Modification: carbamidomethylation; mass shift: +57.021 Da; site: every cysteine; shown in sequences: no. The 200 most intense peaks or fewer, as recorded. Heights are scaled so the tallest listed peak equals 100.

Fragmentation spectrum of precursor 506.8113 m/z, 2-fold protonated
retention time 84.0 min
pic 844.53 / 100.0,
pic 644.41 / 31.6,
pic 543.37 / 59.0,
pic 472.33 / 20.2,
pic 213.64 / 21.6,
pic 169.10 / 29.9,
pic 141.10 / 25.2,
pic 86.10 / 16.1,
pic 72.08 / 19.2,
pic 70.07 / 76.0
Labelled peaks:
472.33: y4
543.37: y5
644.41: y6
844.53: y8
169.10: b2
141.10: a2
70.07: imm(P)
86.10: imm(L/I)
Match: APSLTALLAR (highly likely, 90%)
Modifications: none; Formula: C45H81N13O13; Theoretical neutral mass: 1011.6077 Da; Bond coverage: 4 of 9; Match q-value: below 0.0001; Order not fixed by the main ion series: A1-P2, S3-L4, L7-R10

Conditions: Organism: Microbacterium sp. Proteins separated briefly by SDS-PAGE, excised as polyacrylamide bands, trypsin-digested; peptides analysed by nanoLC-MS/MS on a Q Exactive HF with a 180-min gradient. Sample details: strain: Viu2A. Digest: trypsin. The measurements were made on Q Exactive HF.